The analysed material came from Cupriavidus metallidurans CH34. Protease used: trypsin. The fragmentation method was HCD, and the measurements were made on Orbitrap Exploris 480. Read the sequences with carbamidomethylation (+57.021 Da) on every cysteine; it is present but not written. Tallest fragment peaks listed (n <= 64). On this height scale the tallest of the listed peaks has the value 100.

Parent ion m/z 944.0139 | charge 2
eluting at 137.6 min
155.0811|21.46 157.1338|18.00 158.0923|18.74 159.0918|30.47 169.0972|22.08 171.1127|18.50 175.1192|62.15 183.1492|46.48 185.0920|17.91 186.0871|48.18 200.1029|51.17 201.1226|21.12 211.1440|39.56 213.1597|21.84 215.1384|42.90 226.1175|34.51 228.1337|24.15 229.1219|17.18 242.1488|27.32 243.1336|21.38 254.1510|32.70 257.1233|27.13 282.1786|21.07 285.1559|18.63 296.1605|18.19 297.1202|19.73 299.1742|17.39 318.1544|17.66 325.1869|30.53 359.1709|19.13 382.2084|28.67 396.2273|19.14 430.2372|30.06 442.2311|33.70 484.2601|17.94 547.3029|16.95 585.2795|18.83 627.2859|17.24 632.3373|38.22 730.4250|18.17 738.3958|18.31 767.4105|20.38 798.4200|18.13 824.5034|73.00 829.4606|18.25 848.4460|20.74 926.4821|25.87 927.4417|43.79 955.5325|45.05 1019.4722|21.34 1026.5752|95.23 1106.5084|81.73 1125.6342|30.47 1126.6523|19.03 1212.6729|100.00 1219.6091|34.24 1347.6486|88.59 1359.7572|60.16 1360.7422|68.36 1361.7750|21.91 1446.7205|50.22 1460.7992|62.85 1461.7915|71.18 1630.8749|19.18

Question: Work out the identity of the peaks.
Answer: 175.1192 (y1 +R) | 430.2372 (y4 +SPA) | 824.5034 (y8) | 955.5325 (y9 +M) | 1026.5752 (y10 +A) | 1125.6342 (y11 +V) | 1212.6729 (y12 +S) | 1359.7572 (y13 +F) | 1460.7992 (y14 +T) | 1630.8749 (y16 +GL) | 186.0871 (b2 +GQ) | 257.1233 (b3 +A) | 297.1202 (b4-NH3) | 158.0923 (a2) | 242.1488 (internal-AGL) | 282.1786 (internal-PLA) | 1461.7915 (y14 isotope)

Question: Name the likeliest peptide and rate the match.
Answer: GQAGLTFSVAMPLALSPAR (near certain)